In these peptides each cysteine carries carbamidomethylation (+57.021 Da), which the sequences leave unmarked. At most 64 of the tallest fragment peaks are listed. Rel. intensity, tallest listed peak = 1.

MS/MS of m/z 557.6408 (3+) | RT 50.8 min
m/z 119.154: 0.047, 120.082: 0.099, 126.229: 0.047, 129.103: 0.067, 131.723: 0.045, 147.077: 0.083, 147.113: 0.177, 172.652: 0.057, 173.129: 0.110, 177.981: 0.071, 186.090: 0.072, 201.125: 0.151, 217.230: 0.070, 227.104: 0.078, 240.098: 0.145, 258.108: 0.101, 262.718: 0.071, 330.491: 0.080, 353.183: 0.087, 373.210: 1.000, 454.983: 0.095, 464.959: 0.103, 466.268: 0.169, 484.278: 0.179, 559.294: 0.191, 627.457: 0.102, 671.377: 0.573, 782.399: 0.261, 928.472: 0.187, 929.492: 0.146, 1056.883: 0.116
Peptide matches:
#1 ISLSTLQQ(+0.98)QLGQPEK (confidence 0.60)
#2 ISLSTLQQQ(+0.98)LGQPEK (confidence 0.20)
#3 ISLSTLQ(+0.98)QQLGQPEK (confidence 0.05)
Protein match: General transcription factor 3C polypeptide 3 (GTF3C3, Q9Y5Q9)
Observed mass: 1669.901 Da
Assigned peaks (first sequence): 147.113 -> y1 +K | 373.210 -> y3 +PE | 671.377 -> y6 +LGQ | 928.472 -> y8 +Q(+0.98)Q | 201.125 -> b2 +IS | 129.103 -> y1-H2O | 484.278 -> b5-H2O | 173.129 -> a2 | 186.090 -> int(GQ) | 227.104 -> int(PE) | 258.108 -> int(QQ(+0.98))

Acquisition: The specimen is from Homo sapiens. The sample was digested using trypsin. Fragmented by HCD.